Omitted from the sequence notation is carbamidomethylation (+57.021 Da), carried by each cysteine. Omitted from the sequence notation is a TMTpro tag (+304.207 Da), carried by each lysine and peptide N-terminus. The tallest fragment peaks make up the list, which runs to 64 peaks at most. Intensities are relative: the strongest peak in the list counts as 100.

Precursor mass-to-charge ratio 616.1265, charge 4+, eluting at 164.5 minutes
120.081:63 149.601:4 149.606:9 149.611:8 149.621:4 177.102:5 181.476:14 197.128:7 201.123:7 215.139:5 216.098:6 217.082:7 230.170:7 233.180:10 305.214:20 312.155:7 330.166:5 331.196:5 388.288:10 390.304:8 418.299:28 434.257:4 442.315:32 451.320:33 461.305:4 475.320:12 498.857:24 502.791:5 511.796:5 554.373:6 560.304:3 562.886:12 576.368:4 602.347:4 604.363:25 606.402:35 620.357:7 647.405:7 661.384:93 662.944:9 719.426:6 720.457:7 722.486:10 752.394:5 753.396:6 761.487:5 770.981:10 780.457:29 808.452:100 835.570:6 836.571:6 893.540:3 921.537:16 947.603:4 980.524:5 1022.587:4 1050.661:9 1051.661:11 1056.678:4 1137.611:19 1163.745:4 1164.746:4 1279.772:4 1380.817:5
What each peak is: 451.320: y_1 +K, 442.315: y_2++ +K, 498.857: y_3++ +L, 562.886: y_4++ +Q, 606.402: y_5++ +S, 662.944: y_6++ +L, 720.457: y_7++ +D, 770.981: y_8++ +T, 418.299: b_1 +I, 475.320: b_2 +G, 604.363: b_3 +E, 661.384: b_4 +G, 808.452: b_5 +F, 921.537: b_6 +L, 1022.587: b_7 +T, 1137.611: b_8 +D, 554.373: y_4-NH3++, 390.304: a_1, 576.368: a_3, 780.457: a_5, 893.540: a_6, 197.128: internal LT-H2O, 201.123: internal LS, 215.139: internal LT, 216.098: internal SQ, 217.082: internal TD, 312.155: internal LTD-H2O, 330.166: internal LTD, 761.487: internal SQLK, 120.081: Imm-F, 305.214: intact tag
Best candidate: IGEGFLTDLSQLKK
ID confidence: very high, 99%
Modifications: only the fixed ones | Molecular formula: C94[13C]21H192N20[15N]6O31 | Monoisotopic mass: 2460.4773 Da | Precursor error: -0.2 ppm | Bond coverage: 13 of 13 | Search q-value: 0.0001 | Protein: Glycogen phosphorylase, brain form (Pygb, Q8CI94) | Position in protein: 508-521 | Observed mass: 2460.477 Da

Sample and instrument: Species in the dataset: Homo sapiens and Mus musculus. Urea lysis, reduction and alkylation, methanol-chloroform precipitation, Lys-C/trypsin digestion, TMTpro 16-plex labelling, high-pH reverse-phase fractionation into 20 pooled fractions, LC-MS/MS on an Orbitrap Eclipse. Experimental condition: run type: fraction series; material: hippocampus; tmt channels: wild type and Crbn knockout mice (4 each); fraction: 7. Digestion: trypsin. MS instrument: Orbitrap Eclipse | fragmentation: HCD.